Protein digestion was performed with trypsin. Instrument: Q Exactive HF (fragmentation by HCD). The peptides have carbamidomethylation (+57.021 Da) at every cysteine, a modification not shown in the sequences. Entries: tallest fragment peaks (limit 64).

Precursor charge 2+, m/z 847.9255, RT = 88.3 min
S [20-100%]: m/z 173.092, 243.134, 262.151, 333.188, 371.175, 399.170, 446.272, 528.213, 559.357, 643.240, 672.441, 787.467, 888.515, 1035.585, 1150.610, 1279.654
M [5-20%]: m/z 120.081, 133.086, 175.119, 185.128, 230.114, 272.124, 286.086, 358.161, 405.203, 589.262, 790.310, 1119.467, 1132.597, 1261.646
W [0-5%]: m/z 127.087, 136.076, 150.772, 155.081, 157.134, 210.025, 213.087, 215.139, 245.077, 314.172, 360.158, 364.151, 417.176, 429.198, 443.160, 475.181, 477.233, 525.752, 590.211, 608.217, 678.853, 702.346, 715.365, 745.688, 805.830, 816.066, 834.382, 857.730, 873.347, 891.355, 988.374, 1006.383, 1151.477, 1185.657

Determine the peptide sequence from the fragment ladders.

The precursor m/z of 847.9255 at charge 2+ translates to a neutral mass of 1693.836 Da.

With water plus a proton (19.018) as the starting point, the y ladder from the C-terminus reads:
y1 175.119: +156.101 = R
y2 262.151: +87.032 = S
y3 333.188: +71.037 = A
y4 446.272: +113.084 = L/I
y5 559.357: +113.085 = L/I
y6 672.441: +113.084 = L/I
y7 787.467: +115.026 = D
y8 888.515: +101.048 = T
y9 1035.585: +147.070 = F
y10 1150.610: +115.025 = D
y11 1279.654: +129.044 = E
Interval from the last y ion to the full peptide (MH+): 415.19 = an unread stretch

Result: (415.19 Da)EDFTDLLLASR, incomplete where a mass is shown. Read L as L or I.

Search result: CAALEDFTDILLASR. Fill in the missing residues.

The gap of 415.19 is C(cam)AAL, calculated 415.189.
Its calculated mass is 1693.835 Da, and the precursor gives 1693.836.

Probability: 99%
Fragment assignments: 120.081: immonium F; 157.134: internal AL-CO; 175.119: y1; 185.128: internal AL; 215.139: internal LE-CO; 243.134: internal LE; 245.077: internal ED; 262.151: y2; 314.172: internal ALE; 333.188: y3; 358.161: internal LED; 364.151: internal DFT; 429.198: internal ALED; 446.272: y4; 477.233: internal FTDI; 559.357: y5; 672.441: y6; 787.467: y7; 888.515: y8; 1035.585: y9; 1132.597: y10-H2O; 1150.610: y10; 1261.646: y11-H2O; 1279.654: y11